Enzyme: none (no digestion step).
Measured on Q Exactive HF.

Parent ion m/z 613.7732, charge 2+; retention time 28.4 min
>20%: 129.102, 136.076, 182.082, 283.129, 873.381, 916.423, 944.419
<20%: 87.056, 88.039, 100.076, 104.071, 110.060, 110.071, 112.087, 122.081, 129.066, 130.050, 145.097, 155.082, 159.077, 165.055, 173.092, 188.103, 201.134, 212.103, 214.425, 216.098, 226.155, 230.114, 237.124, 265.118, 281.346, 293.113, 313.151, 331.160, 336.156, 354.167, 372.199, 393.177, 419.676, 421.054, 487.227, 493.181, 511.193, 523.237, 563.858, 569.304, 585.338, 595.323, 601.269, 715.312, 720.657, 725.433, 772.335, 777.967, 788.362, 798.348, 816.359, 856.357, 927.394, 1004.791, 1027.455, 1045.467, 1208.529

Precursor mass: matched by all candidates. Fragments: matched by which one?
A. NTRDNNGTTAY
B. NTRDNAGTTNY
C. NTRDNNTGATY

C; NTRDNNTGATY. b and y ions that find a matching peak: 11 for A, 7 for B and 13 for C.

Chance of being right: 99%
Peak labels: a1 = 87.06 | imm. D = 88.04 | imm. R-17 = 112.09 | internal GA = 129.07 | imm. Y = 136.08 | internal AT-28 = 145.10 | internal AT-18 = 155.08 | internal TG = 159.08 | internal AT = 173.09 | y1 = 182.08 | a2 = 188.10 | internal TGA-18 = 212.10 | b2 = 216.10 | internal TGA = 230.11 | y2-18 = 265.12 | y2 = 283.13 | internal TGAT = 331.16 | y3-18 = 336.16 | y3 = 354.17 | b3 = 372.20 | y4-18 = 393.18 | b4 = 487.23 | b10(2+) = 523.24 | b5 = 601.27 | b6 = 715.31 | a7 = 788.36 | b7-18 = 798.35 | b7 = 816.36 | b8-17 = 856.36 | b8 = 873.38 | a9 = 916.42 | b9-17 = 927.39 | b9 = 944.42 | b10-18 = 1027.46 | b10 = 1045.47